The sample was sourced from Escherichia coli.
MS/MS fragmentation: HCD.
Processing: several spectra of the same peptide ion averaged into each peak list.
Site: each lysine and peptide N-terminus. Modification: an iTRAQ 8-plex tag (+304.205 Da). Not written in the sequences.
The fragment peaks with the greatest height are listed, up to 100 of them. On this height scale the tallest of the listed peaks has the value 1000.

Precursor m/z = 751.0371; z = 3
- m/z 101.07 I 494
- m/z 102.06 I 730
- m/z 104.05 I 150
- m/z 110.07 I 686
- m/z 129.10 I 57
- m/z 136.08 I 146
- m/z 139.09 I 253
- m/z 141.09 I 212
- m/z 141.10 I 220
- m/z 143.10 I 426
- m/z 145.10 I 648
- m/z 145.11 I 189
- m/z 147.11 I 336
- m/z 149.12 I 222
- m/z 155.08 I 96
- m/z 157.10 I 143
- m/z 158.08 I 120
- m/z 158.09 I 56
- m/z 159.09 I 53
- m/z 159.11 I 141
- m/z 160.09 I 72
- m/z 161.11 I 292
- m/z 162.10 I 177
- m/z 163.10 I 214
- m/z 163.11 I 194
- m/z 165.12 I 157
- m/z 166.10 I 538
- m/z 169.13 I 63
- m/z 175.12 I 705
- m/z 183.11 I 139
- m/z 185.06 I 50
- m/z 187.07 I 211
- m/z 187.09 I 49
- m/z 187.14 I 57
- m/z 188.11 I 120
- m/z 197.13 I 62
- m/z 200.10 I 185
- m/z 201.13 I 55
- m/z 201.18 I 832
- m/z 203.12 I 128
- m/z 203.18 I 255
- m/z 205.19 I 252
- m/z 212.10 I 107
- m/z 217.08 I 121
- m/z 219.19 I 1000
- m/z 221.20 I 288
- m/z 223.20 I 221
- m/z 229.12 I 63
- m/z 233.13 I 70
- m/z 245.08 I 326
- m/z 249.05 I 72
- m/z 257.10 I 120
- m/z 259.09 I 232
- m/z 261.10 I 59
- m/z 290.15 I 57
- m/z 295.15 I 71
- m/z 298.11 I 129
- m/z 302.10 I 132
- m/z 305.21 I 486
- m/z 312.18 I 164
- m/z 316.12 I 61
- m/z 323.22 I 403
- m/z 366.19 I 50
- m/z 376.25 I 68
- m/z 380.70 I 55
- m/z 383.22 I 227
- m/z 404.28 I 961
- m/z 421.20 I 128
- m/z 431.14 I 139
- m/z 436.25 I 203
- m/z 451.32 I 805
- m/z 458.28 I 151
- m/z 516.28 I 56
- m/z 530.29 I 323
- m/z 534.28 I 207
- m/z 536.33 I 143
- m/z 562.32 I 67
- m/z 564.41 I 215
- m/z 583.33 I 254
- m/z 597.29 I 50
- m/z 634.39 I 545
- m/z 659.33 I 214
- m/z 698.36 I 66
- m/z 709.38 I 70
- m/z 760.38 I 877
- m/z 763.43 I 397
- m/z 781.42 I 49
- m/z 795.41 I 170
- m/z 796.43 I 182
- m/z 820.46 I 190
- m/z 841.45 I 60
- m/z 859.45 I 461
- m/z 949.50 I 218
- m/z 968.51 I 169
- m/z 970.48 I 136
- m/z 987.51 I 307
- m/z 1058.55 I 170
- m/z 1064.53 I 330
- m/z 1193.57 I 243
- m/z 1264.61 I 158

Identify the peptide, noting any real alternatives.
VMVEGEDEAQVTEFAHR
Confidence: very high, 99%

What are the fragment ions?
175.12 y1; 312.18 y2; 383.22 y3; 530.29 y4; 659.33 y5; 760.38 y6; 380.70 y6²⁺; 859.45 y7; 987.51 y8; 1058.55 y9; 404.28 b1; 634.39 b3; 763.43 b4; 820.46 b5; 949.50 b6; 1064.53 b7; 1193.57 b8; 1264.61 b9; 158.09 y1-NH3; 295.15 y2-NH3; 366.19 y3-NH3; 841.45 y7-H2O; 970.48 y8-NH3; 298.11 internal EGE-H2O; 302.10 internal GED; 316.12 internal EGE; 431.14 internal EGED; 101.07 Imm-Q; 102.06 Imm-E; 104.05 Imm-M; 110.07 Imm-H; 305.21 tag ion